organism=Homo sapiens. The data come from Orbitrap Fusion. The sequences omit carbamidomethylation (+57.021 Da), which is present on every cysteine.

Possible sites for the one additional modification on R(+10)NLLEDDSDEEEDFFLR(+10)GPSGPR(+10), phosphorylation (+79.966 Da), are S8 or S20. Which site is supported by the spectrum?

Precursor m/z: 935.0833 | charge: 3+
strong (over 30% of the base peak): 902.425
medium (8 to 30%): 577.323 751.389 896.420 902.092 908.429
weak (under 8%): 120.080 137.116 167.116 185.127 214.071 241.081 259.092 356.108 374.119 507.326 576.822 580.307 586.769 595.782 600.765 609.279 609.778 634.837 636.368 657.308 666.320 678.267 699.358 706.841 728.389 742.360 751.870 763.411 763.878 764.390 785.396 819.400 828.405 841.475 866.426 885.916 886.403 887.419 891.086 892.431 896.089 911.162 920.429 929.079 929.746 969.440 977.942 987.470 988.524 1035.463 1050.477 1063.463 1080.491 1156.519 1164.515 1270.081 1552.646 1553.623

The residue carrying it is S8: R(+10)NLLEDDS(ph)DEEEDFFLR(+10)GPSGPR(+10). The ions y10(2+) at 577.323, y11(2+) at 634.837 and y14(2+) at 828.405 fit S8 and not S20.

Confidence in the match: very strong
Peak annotations: 120.080 is Imm-F | 167.116 is y1-H2O | 185.127 is y1 | 241.081 is internal EE-H2O | 259.092 is internal EE | 356.108 is internal DEE-H2O | 374.119 is internal DEE | 507.326 is b4 | 577.323 is y10(2+) | 580.307 is y6 | 634.837 is y11(2+) | 636.368 is b5 | 699.358 is y12(2+) | 751.389 is b6 | 763.878 is y13(2+) | 764.390 is y13(2+) 13C | 819.400 is y14-H2O(2+) | 828.405 is y14(2+) | 866.426 is b7 | 885.916 is y15(2+) | 886.403 is y15(2+) 13C | 902.425 is precursor-H3PO4(3+) | 920.429 is y16-H3PO4(2+) | 929.079 is precursor-H2O(3+) | 977.942 is y17-H3PO4(2+) | 1035.463 is y18-H3PO4(2+) | 1050.477 is b9-H3PO4 | 1156.519 is y20-H3PO4(2+) | 1270.081 is y22-H3PO4(2+) | 1552.646 is b13-H3PO4 | 1553.623 is b13-H3PO4 13C